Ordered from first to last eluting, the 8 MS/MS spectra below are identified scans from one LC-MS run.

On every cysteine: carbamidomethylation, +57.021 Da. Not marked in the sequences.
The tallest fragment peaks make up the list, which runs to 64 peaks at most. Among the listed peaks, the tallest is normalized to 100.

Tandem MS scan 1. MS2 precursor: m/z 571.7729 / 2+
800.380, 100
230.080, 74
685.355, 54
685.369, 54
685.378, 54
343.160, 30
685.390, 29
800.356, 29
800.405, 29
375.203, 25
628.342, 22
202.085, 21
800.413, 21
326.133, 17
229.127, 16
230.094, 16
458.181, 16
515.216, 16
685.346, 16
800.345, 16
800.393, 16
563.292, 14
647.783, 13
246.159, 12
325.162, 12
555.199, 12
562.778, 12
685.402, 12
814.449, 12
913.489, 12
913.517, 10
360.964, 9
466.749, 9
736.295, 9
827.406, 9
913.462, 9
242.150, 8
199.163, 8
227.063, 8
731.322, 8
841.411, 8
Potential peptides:
- DNLDGGPVEAR (near certain, 99%)
Modified residues: none
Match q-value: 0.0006
Measured neutral mass: 1141.531 Da
Fragment ions: 230.08: b2, 685.37: y7, 343.16: b3, 375.20: y3, 628.34: y6, 202.09: a2, 326.13: b3-NH3, 229.13: y2-NH3, 458.18: b4, 515.22: b5, 800.39: y8, 246.16: y2, 325.16: b3-H2O, 555.20: b6-NH3, 562.78: precursor-H2O++, 913.46: y9

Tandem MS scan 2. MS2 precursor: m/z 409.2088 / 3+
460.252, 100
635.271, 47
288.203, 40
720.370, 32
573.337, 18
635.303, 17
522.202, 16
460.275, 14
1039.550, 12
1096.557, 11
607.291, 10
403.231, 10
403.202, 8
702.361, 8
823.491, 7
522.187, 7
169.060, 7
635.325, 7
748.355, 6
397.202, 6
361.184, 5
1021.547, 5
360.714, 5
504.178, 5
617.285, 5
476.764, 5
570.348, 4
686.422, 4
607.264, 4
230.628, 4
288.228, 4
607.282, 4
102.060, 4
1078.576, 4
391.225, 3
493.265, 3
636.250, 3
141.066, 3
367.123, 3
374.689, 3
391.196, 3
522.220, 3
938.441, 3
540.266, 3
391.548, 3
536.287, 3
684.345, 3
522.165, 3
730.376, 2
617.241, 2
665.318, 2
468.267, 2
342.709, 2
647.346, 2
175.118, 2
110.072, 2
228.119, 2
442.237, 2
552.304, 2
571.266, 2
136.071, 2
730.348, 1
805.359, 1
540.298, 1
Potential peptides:
- EGSEHLIGDLR (near certain, 99%)
Modified residues: none
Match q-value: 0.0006
Measured neutral mass: 1224.605 Da
Fragment ions: 460.25: y4, 635.27: b6-H2O, 288.20: y2, 573.34: y5, 1039.55: y9, 1096.56: y10, 403.23: y3, 403.20: precursor-H2O+++, 823.49: y7, 522.19: b5-H2O, 169.06: b2-H2O, 748.36: b7-H2O, 1021.55: y9-H2O, 476.76: y8++, 686.42: y6, 230.63: y4++, 1078.58: y10-H2O, 374.69: b7-H2O++, 938.44: b9, 540.27: y10-NH3++, 175.12: y1, 110.07: H immonium, 442.24: y4-H2O

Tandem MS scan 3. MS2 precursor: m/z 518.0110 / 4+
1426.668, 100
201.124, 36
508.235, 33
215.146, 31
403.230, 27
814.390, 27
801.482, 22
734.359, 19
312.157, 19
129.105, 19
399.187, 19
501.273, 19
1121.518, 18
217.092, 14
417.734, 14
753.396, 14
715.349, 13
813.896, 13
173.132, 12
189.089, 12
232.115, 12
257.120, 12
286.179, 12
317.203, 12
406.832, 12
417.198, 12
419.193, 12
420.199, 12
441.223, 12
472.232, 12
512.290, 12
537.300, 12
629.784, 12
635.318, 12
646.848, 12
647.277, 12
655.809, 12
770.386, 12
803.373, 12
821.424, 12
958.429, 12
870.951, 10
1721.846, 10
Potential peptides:
- LSELSLPAHYHSTTELDR (near certain, 99%)
Modified residues: none
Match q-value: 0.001
Measured neutral mass: 2068.015 Da
Fragment ions: 1426.67: y12, 201.12: b2, 403.23: y3, 734.36: y6, 312.16: b3-H2O, 1121.52: y9, 813.90: y14++, 173.13: a2, 189.09: internal-ST, 417.20: internal-SELS, 420.20: y10+++, 629.78: y10++, 770.39: y13++, 803.37: y7-H2O, 1721.85: y15-H2O

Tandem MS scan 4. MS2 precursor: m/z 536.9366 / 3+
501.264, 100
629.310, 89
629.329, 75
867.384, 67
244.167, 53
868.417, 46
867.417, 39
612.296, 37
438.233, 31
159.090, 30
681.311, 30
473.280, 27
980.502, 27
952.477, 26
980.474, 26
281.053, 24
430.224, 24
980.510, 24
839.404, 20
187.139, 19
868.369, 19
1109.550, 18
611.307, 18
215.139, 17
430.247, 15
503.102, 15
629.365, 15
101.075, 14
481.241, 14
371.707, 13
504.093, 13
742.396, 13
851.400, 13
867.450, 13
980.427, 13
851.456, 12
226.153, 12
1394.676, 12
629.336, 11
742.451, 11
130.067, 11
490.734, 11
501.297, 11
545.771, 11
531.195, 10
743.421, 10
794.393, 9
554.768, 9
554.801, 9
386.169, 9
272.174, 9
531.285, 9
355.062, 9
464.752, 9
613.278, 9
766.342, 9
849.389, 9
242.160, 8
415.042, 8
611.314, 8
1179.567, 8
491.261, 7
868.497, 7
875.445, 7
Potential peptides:
- TLEHAEWLQAGEPK (near certain, 99%)
Modified residues: none
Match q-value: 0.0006
Measured neutral mass: 1607.788 Da
Fragment ions: 501.26: y5, 629.33: y6, 867.38: b7, 244.17: y2, 612.30: y6-NH3, 159.09: W immonium, 681.31: b6, 952.48: a8, 980.47: b8, 430.22: y4, 839.40: a7, 187.14: a2, 215.14: b2, 481.24: b4, 371.71: y7++, 742.40: y7, 226.15: y2-H2O, 1394.68: y12, 490.73: b8++, 545.77: b9-H2O++, 554.77: b9++, 386.17: internal-QAGE, 464.75: y8++, 849.39: b7-H2O, 611.31: y6-H2O, 1179.57: b10

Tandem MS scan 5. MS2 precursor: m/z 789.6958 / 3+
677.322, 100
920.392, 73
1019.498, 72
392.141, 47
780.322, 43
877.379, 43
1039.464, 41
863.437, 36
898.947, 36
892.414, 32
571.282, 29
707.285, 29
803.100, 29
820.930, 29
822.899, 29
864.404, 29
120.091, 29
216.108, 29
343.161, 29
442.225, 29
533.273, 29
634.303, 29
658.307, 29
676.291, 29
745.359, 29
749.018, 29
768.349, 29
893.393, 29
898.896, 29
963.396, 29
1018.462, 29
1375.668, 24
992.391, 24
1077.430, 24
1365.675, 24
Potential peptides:
- DVQVEPGTQCYAVGWGSTEAGR (very likely, 90%)
Modified residues: only the fixed ones
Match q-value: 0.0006
Measured neutral mass: 2366.066 Da
Fragment ions: 677.32: y7, 920.39: y9, 1019.50: y10, 571.28: b5, 707.29: internal-PGTQCY, 343.16: b3, 442.23: b4, 533.27: y5, 898.90: y17++, 963.40: y18++

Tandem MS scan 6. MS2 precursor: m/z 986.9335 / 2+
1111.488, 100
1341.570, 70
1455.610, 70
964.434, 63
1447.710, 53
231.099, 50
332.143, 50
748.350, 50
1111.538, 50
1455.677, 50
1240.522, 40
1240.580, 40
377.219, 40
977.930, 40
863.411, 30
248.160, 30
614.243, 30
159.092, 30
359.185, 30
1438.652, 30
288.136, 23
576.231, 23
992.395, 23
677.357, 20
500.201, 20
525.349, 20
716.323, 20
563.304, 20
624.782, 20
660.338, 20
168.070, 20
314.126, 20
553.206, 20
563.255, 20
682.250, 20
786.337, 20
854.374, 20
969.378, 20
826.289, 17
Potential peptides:
- TETWNTEFTDANWETK (near certain, 99%)
Modified residues: none
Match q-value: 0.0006
Measured neutral mass: 1971.852 Da
Fragment ions: 1111.49: y9, 1341.57: y11, 1455.61: y12, 964.43: y8, 231.10: b2, 332.14: b3, 748.35: y6, 1240.52: y10, 977.93: precursor-H2O++, 863.41: y7, 248.16: y2, 614.24: b5-H2O, 159.09: W immonium, 359.19: y3-H2O, 1438.65: y12-NH3, 288.14: internal-TW, 992.40: b8-NH3, 500.20: b4-H2O, 563.30: y4, 314.13: b3-H2O

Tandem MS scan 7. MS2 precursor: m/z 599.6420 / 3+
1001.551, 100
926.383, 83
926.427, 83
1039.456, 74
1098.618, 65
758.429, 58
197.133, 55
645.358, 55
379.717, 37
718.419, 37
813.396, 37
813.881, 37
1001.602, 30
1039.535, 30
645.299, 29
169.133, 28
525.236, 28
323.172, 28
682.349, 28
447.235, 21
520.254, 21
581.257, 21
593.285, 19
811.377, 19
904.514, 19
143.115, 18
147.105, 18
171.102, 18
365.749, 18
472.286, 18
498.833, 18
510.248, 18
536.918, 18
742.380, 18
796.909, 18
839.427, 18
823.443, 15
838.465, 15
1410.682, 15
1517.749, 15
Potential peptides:
- RFINNLLDETAFSEK (very likely, 90%)
Modified residues: none
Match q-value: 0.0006
Measured neutral mass: 1795.904 Da
Fragment ions: 926.43: y8, 1039.46: y9, 758.43: b6, 645.36: b5, 379.72: b6++, 323.17: b5++, 682.35: y6, 520.25: y9++, 811.38: y7, 510.25: y4

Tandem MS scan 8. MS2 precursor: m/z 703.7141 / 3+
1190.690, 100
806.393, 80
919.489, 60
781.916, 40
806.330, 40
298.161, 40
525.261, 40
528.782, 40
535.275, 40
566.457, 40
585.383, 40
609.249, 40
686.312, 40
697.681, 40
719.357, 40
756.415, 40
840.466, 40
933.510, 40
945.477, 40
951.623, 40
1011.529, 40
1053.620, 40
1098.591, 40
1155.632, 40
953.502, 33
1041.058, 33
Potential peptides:
- KDEGIVNVVVHLSDAISASR (very likely, 90%)
Modified residues: none
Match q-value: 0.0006
Measured neutral mass: 2108.120 Da
Fragment ions: 1190.69: b11, 806.39: y8, 919.49: y9, 525.26: b5-H2O, 528.78: y10++, 719.36: y7, 756.42: b7, 840.47: y16++, 933.51: y18++, 1053.62: b10, 1155.63: y11

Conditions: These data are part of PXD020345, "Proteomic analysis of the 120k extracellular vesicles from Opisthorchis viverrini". The biological material was derived from Opisthorchis viverrini. The study characterises the proteome of purified 120k extracellular vesicles secreted by adult Opisthorchis viverrini liver flukes. The vesicles were split by sequential extraction into surface peptides released by trypsin shaving, intravesicular cargo proteins and membrane proteins. Cargo and membrane proteins were each run on a gel and cut into five slices. Experimental condition: material: 120k extracellular vesicles from adult worm excretory/secretory products; medium: RPMI 1640 with 1% glucose; extract: intravesicular cargo proteins (sonication release); fraction: gel slice 4. enzyme=trypsin. Note that the instrument was TripleTOF 6600.